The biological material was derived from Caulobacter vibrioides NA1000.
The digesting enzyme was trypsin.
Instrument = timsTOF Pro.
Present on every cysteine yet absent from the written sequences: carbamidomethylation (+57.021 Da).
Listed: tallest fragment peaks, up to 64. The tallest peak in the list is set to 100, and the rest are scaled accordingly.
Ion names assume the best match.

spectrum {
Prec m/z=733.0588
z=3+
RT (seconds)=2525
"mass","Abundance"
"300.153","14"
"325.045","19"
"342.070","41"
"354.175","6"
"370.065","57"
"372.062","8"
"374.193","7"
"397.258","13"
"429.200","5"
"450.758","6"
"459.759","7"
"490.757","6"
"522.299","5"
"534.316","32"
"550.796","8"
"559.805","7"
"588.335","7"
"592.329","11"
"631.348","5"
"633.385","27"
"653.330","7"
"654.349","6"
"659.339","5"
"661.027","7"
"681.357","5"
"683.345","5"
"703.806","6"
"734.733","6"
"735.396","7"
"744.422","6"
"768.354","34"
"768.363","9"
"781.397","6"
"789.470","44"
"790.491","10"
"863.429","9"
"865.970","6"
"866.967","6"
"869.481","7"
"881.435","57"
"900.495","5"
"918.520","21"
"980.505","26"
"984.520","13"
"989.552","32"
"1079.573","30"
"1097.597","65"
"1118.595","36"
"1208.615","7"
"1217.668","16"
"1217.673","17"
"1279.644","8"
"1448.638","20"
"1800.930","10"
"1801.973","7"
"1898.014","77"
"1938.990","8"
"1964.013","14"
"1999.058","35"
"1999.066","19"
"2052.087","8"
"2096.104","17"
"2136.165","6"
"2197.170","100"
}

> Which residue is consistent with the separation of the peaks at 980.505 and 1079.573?
They sit 99.068 apart, and that matches valine (V) (residue mass 99.068).

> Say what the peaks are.
2197.170 [prec] | 1898.014 [y18] | 881.435 [b9] | 789.470 [y7] | 1118.595 [y10] | 1999.058 [y19] | 768.354 [b8] | 534.316 [y4] | 989.552 [y9] | 1079.573 [b11] | 633.385 [y5] | 980.505 [b10] | 918.520 [y8] | 2096.104 [y20] | 1217.668 [y11] | 300.153 [b3] | 397.258 [y3] | 1800.930 [b18] | 863.429 [b9-H2O] | 1279.644 [b13] | 550.796 [y10-H2O^2] | 653.330 [b7] | 559.805 [y10^2] | 374.193 [internal VHH] | 459.759 [y8^2] | 1208.615 [b12] | 450.758 [y8-H2O^2] | 354.175 [internal PAGQ] | 900.495 [y8-H2O] | 429.200 [internal VEAE]

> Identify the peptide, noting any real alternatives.
TPTPAGQDLVVEAEGVVHHLK
Confidence: 0.99

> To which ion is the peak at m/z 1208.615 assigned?
The peak at m/z 1208.615 is assigned to b12, which represents the first 12 residues (TPTPAGQDLVVE), charge 1+.

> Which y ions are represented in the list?
y3, y4, y5, y7, y8, y9, y10, y11, y18, y19 and y20.

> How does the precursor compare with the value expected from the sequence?
The expected m/z is 733.0586, making the error +0.3 ppm.

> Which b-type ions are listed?
b3, b7, b8, b9, b10, b11, b12, b13 and b18.